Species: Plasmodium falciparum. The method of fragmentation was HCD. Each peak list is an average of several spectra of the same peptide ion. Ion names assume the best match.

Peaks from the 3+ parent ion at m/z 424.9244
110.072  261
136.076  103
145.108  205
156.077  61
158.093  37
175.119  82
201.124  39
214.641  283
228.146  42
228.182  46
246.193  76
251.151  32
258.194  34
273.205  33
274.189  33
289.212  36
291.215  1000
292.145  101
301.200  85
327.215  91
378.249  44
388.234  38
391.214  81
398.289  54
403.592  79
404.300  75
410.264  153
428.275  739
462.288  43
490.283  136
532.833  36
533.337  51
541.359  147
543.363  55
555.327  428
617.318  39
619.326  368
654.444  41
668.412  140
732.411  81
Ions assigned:
291.215,y1 +K[iTRAQ4plex]
428.275,y2 +H
214.641,y2²⁺
541.359,y3 +L
654.444,y4 +L
292.145,b1 +[iTRAQ4plex]-M[Oxidation]
391.214,b2 +V
490.283,b3 +V
619.326,b4 +E
732.411,b5 +L
273.205,y1-H2O
274.189,y1-NH3
410.264,y2-H2O
327.215,b2-CH4SO
555.327,b4-CH4SO
668.412,b5-CH4SO
462.288,a3
403.592,prec-CH4SO³⁺
251.151,LH internal
110.072,immonium H
145.108,cleaved tag
Best match: [iTRAQ4plex]-M[Oxidation]VVELLHK[iTRAQ4plex] (confidence 0.99)
Modifications: an iTRAQ 4-plex tag on the N-terminus, oxidation on M1 and an iTRAQ 4-plex tag on K8; Explained intensity: 81%